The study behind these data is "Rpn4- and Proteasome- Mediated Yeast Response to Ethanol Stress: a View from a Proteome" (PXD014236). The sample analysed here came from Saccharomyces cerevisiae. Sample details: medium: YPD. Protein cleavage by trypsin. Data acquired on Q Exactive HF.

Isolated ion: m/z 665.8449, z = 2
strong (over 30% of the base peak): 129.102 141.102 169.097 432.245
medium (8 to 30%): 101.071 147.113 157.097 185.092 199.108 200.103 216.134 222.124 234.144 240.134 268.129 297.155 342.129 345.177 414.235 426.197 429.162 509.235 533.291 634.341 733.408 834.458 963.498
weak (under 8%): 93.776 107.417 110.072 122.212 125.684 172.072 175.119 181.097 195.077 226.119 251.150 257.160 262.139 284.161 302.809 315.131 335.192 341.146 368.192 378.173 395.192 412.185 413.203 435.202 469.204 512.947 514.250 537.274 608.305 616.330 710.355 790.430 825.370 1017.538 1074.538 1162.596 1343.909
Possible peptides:
- APAQETVTTPTSK (confidence 0.99)
Mods: none
Molecular formula: C56H95N15O22
Monoisotopic mass: 1329.6776 Da
Matched intensity: 73%
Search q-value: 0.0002
Protein: Serine/threonine-protein kinase STE20 (STE20, Q03497)
Organism: Saccharomyces cerevisiae
Neutral mass: 1329.675 Da
Order not shown by the fragments: A1-P2
Fragment ions: 101.071: immonium Q | 129.102: y1-H2O | 141.102: a2 | 147.113: y1 | 169.097: b2 | 181.097: internal-TP-H2O | 199.108: internal-TP | 200.103: internal-AQ | 216.134: y2-H2O | 222.124: b3-H2O | 234.144: y2 | 240.134: b3 | 297.155: internal-PAQ | 335.192: y3 | 368.192: b4 | 414.235: y4-H2O | 426.197: internal-PAQE | 432.245: y4 | 533.291: y5 | 537.274: y10-H2O++ | 616.330: y6-H2O | 634.341: y6 | 733.408: y7 | 834.458: y8 | 963.498: y9 | 1074.538: y10-NH3 | 1162.596: y11